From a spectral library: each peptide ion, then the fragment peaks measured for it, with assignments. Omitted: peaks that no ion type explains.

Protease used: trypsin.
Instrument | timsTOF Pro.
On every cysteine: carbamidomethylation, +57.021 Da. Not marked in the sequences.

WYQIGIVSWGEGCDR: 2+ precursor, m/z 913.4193
MZ:322.1527 relInt:32 ion:a2 / MZ:350.1482 relInt:16 ion:b2 / MZ:412.2520 relInt:8 ion:int. QIGI /
MZ:461.1783 relInt:26 ion:b3-NH3 / MZ:478.2071 relInt:86 ion:b3 / MZ:507.1927 relInt:29 ion:y4 /
MZ:563.2935 relInt:35 ion:a4 / MZ:591.2929 relInt:27 ion:b4 / MZ:631.2806 relInt:9 ion:b5-NH3 /
MZ:636.2368 relInt:10 ion:y5 / MZ:648.3103 relInt:39 ion:b5 / MZ:693.2563 relInt:44 ion:y6 /
MZ:761.3909 relInt:63 ion:b6 / MZ:843.4297 relInt:26 ion:b7-NH3 / MZ:860.4656 relInt:19 ion:b7 /
MZ:879.3344 relInt:39 ion:y7 / MZ:966.3668 relInt:87 ion:y8 / MZ:1065.4364 relInt:89 ion:y9 /
MZ:1178.5133 relInt:20 ion:y10 / MZ:1235.5419 relInt:100 ion:y11 / MZ:1348.6317 relInt:43 ion:y12 /
MZ:1458.6809 relInt:45 ion:y13-H2O / MZ:1476.6890 relInt:51 ion:y13
Match confidence: very strong

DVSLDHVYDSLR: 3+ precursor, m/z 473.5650
MZ:253.0926 relInt:9 ion:int. DH / MZ:357.2239 relInt:2 ion:y3-H2O / MZ:375.2324 relInt:34 ion:y3 /
MZ:378.1646 relInt:3 ion:int. VYD / MZ:445.2278 relInt:13 ion:y7 2+ / MZ:453.2050 relInt:17 ion:int. SLDH /
MZ:479.2134 relInt:3 ion:int. YDSL / MZ:490.2596 relInt:9 ion:y4 / MZ:493.7327 relInt:3 ion:y8-H2O 2+ /
MZ:602.7990 relInt:5 ion:y10 2+ / MZ:636.3022 relInt:3 ion:y5-NH3 / MZ:643.8231 relInt:3 ion:y11-NH3 2+ /
MZ:653.3225 relInt:100 ion:y5 / MZ:752.3886 relInt:68 ion:y6 / MZ:889.4475 relInt:21 ion:y7 /
MZ:1004.4727 relInt:14 ion:y8
Match confidence: very strong